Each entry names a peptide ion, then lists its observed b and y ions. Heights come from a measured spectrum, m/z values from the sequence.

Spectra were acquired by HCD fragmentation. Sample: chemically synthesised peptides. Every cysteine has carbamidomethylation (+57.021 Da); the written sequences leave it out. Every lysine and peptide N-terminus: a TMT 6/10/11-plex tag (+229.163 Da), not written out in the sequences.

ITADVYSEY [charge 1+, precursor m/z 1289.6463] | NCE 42
892.498(100) (b6)
729.434(500) (b5)
630.366(10000) (b4)
515.339(1300) (b3)
444.302(3101) (b2)
343.254(5601) (b1)
182.081(200) (y1)

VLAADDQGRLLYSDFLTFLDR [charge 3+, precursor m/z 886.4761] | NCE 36
1502.789(1100) (y12)
1389.705(1200) (y11)
1276.621(2300) (y10)
1242.155(2400) (b20(2+))
1184.641(200) (b19(2+))
1165.095(2900) (y20(2+))
1128.099(400) (b18(2+))
1113.557(2000) (y9)
1108.553(1400) (y19(2+))
1073.034(700) (y18(2+))
1054.565(1200) (b17(2+))
1037.516(400) (y17(2+))
1026.526(800) (y8)
1004.041(1400) (b16(2+))
999.531(400) (b8)
980.002(4099) (y16(2+))
947.499(2200) (b15(2+))
942.509(600) (b7)
922.489(10000) (y15(2+))
911.499(5801) (y7)
873.965(7002) (b14(2+))
858.459(400) (y14(2+))
829.949(200) (y13(2+))
816.451(700) (b13(2+))
814.451(7300) (b6)
772.935(600) (b12(2+))
764.430(700) (y6)
699.424(4500) (b5)
691.404(900) (b11(2+))
651.346(900) (y5)
634.862(400) (b10(2+))
584.397(1600) (b4)
578.320(2000) (b9(2+))
550.298(700) (y4)
513.360(2400) (b3)
442.323(3000) (b2)
403.230(400) (y3)
329.239(5098) (b1)
290.146(600) (y2)
175.119(9399) (y1)

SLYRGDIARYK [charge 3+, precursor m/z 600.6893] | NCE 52
1051.610(300) (y7)
1034.583(600) (b7)
921.499(1300) (b6)
749.451(1801) (b4)
593.350(3701) (b3)
553.314(300) (b8(2+))
539.339(4600) (y2)
517.795(300) (b7(2+))
461.253(4099) (b6(2+))
440.284(2400) (y5(2+))
430.286(9302) (b2)
383.742(400) (y4(2+))
376.276(7100) (y1)
375.229(600) (b4(2+))
348.224(400) (y3(2+))
317.202(10000) (b1)

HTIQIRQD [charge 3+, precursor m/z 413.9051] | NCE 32
873.479(400) (y7)
772.431(1100) (y6)
659.347(10000) (y5)
581.361(1400) (b3)
531.289(4600) (y4)
468.277(6299) (b2)
418.204(1400) (y3)
367.229(6699) (b1)
262.103(500) (y2)
234.642(2000) (b2(2+))
184.118(1700) (b1(2+))
134.045(400) (y1)

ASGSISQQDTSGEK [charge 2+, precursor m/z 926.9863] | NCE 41
1552.765(300) (y13)
1477.697(300) (b13)
1465.733(200) (y12)
1408.712(200) (y11)
1348.654(300) (b12)
1321.680(200) (y10)
1291.633(400) (b11)
1208.596(1600) (y9)
1204.601(400) (b10)
1121.564(500) (y8)
1103.553(3101) (b9)
993.505(1400) (y7)
988.526(1000) (b8)
865.446(2000) (y6)
860.468(2100) (b7)
750.419(6001) (y5)
732.409(3501) (b6)
649.372(3000) (y4)
645.377(3799) (b5)
562.340(3201) (y3)
532.293(10000) (b4)
505.318(1600) (y2)
445.261(3000) (b3)
388.239(3101) (b2)
376.276(6201) (y1)
301.207(5000) (b1)

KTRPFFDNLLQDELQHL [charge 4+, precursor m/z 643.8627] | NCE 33
1088.612(600) (b14(2+))
1032.070(1100) (b13(2+))
995.516(1200) (y8)
882.432(2200) (y7)
846.006(3000) (b10(2+))
789.464(9902) (b9(2+))
754.373(2200) (y6)
732.922(10000) (b8(2+))
688.382(1500) (b13(3+))
675.900(2800) (b7(2+))
645.368(1899) (b12(3+))
639.346(1400) (y5)
607.026(900) (b11(3+))
564.340(700) (b10(3+))
526.645(4500) (b9(3+))
510.303(700) (y4)
488.950(4800) (b8(3+))
450.936(3899) (b7(3+))
397.219(700) (y3)
269.161(4900) (y2)

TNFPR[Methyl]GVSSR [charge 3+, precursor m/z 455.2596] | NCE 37
689.382(300) (b4)
595.330(3301) (b9(2+))
592.329(6001) (b3)
551.814(2100) (b8(2+))
517.281(1200) (y9(2+))
508.298(700) (b7(2+))
505.273(7500) (y5)
460.259(1000) (y8(2+))
458.764(500) (b6(2+))
448.251(1200) (y4)
445.261(10000) (b2)
430.253(600) (b5(2+))
386.725(1200) (y7(2+))
349.183(1700) (y3)
331.218(1200) (b1)
262.151(400) (y2)
175.119(4099) (y1)